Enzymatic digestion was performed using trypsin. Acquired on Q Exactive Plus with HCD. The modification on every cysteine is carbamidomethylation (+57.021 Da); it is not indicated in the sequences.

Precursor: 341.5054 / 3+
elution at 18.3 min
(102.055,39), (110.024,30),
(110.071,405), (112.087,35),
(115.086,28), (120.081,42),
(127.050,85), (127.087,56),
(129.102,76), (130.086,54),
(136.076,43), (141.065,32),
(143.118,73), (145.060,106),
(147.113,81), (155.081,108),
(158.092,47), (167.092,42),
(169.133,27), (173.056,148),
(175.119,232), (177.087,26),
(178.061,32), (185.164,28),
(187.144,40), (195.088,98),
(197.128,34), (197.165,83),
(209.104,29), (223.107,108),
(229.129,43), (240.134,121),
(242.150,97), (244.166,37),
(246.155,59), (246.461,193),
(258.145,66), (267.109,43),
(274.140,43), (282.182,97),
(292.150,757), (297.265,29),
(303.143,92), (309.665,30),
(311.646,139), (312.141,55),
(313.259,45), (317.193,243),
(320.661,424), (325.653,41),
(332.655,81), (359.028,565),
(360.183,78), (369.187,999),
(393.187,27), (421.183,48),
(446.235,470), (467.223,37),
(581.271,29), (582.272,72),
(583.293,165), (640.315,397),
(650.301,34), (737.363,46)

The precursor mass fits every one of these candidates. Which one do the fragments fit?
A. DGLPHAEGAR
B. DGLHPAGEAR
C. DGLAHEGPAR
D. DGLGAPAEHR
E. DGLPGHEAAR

E: DGLPGHEAAR. Totals of matched b and y ions: 7 for A, 5 for B, 6 for C, 4 for D and 11 for E.

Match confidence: confident, 99%
Annotation: y1+ (175.119); y2+ (246.155); y3+ (317.193); y4+ (446.235); y5+ (583.293); y5++ (292.150); y6+ (640.315); y6++ (320.661); y7+ (737.363); y7++ (369.187); y7+++ (246.461); b2+ (173.056); y1-NH3+ (158.092); y2-NH3+ (229.129); y7-H2O++ (360.183); a2+ (145.060); a3+ (258.145); int. PG-CO (127.087); int. PG (155.081); int. GH-CO (167.092); int. GH (195.088); int. HE (267.109); int. PGHE (421.183); imm E (102.055); imm H (110.071); imm R-NH3 (112.087)